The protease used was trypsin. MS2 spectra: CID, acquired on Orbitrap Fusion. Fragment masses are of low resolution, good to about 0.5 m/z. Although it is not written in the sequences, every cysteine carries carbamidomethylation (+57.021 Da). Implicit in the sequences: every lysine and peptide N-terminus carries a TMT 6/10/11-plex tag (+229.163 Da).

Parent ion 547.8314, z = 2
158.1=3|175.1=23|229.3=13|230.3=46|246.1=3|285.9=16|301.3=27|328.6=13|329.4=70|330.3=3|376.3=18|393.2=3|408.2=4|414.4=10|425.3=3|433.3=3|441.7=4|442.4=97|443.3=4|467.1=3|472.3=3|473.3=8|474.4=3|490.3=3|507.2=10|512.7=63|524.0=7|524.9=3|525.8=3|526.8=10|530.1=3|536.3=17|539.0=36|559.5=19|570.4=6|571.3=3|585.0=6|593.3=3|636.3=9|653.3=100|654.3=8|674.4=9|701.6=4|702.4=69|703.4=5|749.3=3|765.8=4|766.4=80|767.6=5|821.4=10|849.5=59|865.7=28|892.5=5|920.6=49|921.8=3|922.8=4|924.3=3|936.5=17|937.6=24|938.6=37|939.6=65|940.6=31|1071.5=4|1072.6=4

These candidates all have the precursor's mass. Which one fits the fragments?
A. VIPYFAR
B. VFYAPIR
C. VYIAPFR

The answer is A.

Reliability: 0.99
Peak identities:
y1: 175.1
y2: 246.1
y3: 393.2
y5: 653.3
y6: 766.4
b1: 329.4
b2: 442.4
b4: 702.4
b5: 849.5
b6: 920.6
y1-NH3: 158.1
y3-NH3: 376.3
y5-NH3: 636.3
a1: 301.3
a2: 414.4
a4: 674.4
a6: 892.5
prec-H2O(2+): 539.0
b2 iso1: 443.3
y5 iso1: 654.3
b4 iso1: 703.4
y6 iso1: 767.6